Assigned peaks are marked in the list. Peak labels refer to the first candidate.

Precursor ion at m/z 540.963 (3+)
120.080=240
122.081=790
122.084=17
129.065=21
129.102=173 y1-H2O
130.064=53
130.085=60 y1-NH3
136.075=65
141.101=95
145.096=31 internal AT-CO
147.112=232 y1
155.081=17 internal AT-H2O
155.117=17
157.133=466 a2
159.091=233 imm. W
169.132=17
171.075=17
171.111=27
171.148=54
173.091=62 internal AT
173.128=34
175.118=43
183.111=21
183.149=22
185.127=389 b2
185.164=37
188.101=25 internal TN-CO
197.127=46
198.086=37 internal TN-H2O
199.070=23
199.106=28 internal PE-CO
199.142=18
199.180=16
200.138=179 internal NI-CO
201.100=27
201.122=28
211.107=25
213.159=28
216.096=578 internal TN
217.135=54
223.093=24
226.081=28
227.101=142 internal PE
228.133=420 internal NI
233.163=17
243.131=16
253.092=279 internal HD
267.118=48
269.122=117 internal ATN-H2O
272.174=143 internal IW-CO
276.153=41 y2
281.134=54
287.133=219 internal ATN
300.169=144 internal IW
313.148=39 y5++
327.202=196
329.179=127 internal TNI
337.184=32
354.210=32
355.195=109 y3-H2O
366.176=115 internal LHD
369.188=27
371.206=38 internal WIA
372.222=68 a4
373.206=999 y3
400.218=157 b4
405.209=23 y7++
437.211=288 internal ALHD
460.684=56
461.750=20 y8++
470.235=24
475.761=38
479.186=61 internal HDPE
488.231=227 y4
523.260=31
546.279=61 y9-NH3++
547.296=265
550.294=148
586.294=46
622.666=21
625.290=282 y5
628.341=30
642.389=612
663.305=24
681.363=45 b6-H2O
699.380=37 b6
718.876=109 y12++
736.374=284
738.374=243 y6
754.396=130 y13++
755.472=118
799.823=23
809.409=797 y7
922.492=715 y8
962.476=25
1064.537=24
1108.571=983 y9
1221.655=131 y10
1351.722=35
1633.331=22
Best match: IATNIWIALHDPEK
Assignment confidence: 99%
Not ruled out: none
Share of listed intensity explained: 70%; Bond coverage: 12 of 13; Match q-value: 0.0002; Order taken from the database: T3-N4

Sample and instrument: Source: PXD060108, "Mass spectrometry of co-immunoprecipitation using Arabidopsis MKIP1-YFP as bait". Species of origin: Arabidopsis thaliana. Protease used: trypsin. Data acquired on Q Exactive. Peaks come from MaxQuant's processed lists, in which most multiply charged fragments are given as 1+.